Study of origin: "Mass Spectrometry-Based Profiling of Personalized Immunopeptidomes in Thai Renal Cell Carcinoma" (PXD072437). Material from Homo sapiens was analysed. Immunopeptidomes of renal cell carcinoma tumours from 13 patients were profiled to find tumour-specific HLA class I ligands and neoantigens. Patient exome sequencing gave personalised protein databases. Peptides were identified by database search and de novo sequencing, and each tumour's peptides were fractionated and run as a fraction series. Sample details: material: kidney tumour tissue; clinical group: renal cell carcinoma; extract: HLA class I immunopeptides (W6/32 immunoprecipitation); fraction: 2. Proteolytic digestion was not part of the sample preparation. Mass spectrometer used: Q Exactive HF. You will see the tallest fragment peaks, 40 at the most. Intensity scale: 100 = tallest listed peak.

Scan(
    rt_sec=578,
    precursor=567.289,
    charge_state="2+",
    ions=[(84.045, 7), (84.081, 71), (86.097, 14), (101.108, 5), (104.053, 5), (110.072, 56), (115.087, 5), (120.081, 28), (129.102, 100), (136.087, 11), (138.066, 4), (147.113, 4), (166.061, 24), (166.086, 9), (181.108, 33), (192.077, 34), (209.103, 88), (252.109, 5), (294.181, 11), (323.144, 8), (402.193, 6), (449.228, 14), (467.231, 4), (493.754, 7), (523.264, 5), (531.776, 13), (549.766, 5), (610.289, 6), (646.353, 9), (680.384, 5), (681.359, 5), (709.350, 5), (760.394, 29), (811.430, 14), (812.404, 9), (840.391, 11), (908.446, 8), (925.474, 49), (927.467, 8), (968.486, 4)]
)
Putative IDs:
1. AHNMRVMKF	confident, 99%
Modifications: none; Molecular formula: C49H80N16O11S2; Monoisotopic mass: 1132.5634 Da; Backbone bonds with an ion: 8 of 8; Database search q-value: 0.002; Neutral mass: 1132.563 Da
Peak identities: 209.103 b2+ | 84.081 imm. K-NH3 | 110.072 imm. H | 925.474 y7+ | 181.108 a2+ | 120.081 imm. F | 811.430 y6+ | 531.776 y8++ | 294.181 y2+ | 840.391 b7+ | 812.404 a7+ | 166.086 y1+ | 323.144 b3+ | 908.446 y7-NH3+ | 610.289 b5+ | 402.193 internal-NMR | 101.108 imm. K | 252.109 internal-HN | 681.359 a6+ | 104.053 imm. M | 709.350 b6+ | 523.264 y8-NH3++ | 680.384 y5+ | 968.486 b8+